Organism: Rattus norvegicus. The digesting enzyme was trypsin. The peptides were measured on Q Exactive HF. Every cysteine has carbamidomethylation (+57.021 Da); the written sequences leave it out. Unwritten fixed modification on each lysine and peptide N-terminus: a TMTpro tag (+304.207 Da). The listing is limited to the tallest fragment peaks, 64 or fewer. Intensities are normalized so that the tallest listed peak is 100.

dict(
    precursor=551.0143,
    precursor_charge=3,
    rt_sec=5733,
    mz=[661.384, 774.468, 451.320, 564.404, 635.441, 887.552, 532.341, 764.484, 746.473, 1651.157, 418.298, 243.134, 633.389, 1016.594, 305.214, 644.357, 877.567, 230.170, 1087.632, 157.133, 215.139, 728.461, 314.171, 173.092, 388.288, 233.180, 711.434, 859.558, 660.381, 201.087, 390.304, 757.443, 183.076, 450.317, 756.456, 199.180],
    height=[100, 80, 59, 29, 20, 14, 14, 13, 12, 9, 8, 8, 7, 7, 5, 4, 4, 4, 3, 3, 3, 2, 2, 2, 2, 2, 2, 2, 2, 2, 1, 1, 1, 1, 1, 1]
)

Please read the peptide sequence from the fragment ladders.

Precursor m/z = 551.0143, charge = 3+, neutral mass = 1650.021 Da.

y series, C-terminal end first, starting from the mass of water plus a proton (19.018):
y1 451.320: +432.302 = K(+304.21)
y2 564.404: +113.084 = L/I
y3 635.441: +71.037 = A
y4 764.484: +129.043 = E
y5 877.567: +113.083 = L/I
Difference between MH+ and the last y ion: 773.46 = a stretch of undetermined residues

b ladder as read from the N-terminus, with a proton (1.007) as the base:
b1 418.298: +417.291 = L/I with the terminal +304.21
b2 532.341: +114.043 = N
b3 661.384: +129.043 = E
b4 774.468: +113.084 = L/I
b5 887.552: +113.084 = L/I
b6 1016.594: +129.042 = E
b7 1087.632: +71.038 = A
Last b ion to MH+ minus water: 545.39 = a gap that may be K(+304.21) + L/I (this step gives no order)

Record: peptide LNELLEAIK, matched; mass 1650.021 Da, calculated. The masses do not tell L from I, so that choice is not read from the ladders.

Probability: 99%
Fragment assignments: y1 at 451.320 | y2 at 564.404 | y3 at 635.441 | y4 at 764.484 | y5 at 877.567 | b1 at 418.298 | b2 at 532.341 | b3 at 661.384 | b4 at 774.468 | b5 at 887.552 | b6 at 1016.594 | b7 at 1087.632 | y4-H2O at 746.473 | y5-H2O at 859.558 | b3-NH3 at 644.357 | b4-H2O at 756.456 | b4-NH3 at 757.443 | a1 at 390.304 | a3 at 633.389 | internal EA-CO at 173.092 | internal EA-H2O at 183.076 | internal EA at 201.087 | internal EL-CO at 215.139 | internal EL at 243.134 | internal LEA at 314.171 | tag ion at 305.214